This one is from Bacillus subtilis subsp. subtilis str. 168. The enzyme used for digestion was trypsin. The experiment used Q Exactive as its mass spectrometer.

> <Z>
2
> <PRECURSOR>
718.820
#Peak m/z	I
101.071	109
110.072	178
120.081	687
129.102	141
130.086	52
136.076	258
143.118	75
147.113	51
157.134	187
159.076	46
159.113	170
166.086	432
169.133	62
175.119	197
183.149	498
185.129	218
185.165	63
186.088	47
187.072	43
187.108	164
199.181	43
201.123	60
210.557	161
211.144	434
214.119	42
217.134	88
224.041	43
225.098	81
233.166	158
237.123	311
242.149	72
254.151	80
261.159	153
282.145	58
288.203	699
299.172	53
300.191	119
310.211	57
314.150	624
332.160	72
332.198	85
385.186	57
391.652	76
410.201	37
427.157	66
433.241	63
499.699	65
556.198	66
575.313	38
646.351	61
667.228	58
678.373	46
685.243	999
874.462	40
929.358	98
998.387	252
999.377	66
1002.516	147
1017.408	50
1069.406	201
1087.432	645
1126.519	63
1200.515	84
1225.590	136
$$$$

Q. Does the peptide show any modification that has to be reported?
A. No modifications to list.

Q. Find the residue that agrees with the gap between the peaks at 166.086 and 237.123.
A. The gap comes to 71.037. The residue that fits is alanine (A), residue mass 71.037.

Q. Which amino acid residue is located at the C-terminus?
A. F, that is, phenylalanine.

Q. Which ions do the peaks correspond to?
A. immonium H 110.072, immonium F 120.081, int(AL-CO) 157.134, int(SA) 159.076, y1 166.086, int(AL) 185.129, b2 225.098, y2 237.123, int(PFS-H2O) 314.150, int(PFS) 332.160, y3-H2O 332.198, b7^2 391.652, b4 427.157, b9-H2O^2 499.699, b5 556.198, b6-H2O 667.228, b6 685.243, b8 929.358, b9-H2O 998.387, b10 1087.432, b11 1200.515

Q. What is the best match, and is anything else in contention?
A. HSSDEEPFSALAF [confident, 99%]